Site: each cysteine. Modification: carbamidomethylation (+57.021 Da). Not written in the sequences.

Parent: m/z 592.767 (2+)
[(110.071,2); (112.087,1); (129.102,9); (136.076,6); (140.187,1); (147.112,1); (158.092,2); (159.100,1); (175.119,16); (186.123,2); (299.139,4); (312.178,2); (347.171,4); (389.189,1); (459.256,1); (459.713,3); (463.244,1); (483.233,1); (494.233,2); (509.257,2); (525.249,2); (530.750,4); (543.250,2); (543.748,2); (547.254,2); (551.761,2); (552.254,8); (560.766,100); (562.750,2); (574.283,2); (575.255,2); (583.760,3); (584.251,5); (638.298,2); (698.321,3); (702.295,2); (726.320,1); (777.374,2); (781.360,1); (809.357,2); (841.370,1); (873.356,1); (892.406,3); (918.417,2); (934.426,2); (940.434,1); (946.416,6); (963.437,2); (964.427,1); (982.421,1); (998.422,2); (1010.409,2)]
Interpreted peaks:
- precursor-CH4SO++, 560.766
- y1, 175.119
- Y immonium, 136.076
- b7-CH4SO, 946.416
- precursor-NH3++, 584.251
- a2, 299.139
- a5, 698.321
- precursor-H2O++, 583.760
- b6-CH4SO, 809.357
- b7, 1010.409
- H immonium, 110.071
- y5-CH4SO, 638.298
- y2, 312.178
- y5, 702.295
- y4-CH4SO, 509.257
- y1-NH3, 158.092
- y6-NH3, 841.370
- b5, 726.320
- R-NH3 immonium, 112.087
- b6, 873.356
- b3, 483.233
- a7, 982.421
Best hit: YYRENM[Oxidation]HR - 99%
Modifications: oxidation on M6; Formula: C50H73N17O15S; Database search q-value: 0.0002; Species: Homo sapiens; Measured neutral mass: 1183.519 Da; Residues whose order the peaks leave open: Y1-R3, E4-N5

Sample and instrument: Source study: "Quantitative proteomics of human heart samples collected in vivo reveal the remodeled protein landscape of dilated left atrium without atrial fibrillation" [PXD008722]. The specimen is from Homo sapiens. The sample: material: right atrium biopsy; clinical group: mitral valve regurgitation; fraction: 12. The sample was digested using trypsin. Instrument and fragmentation method: Q Exactive, HCD.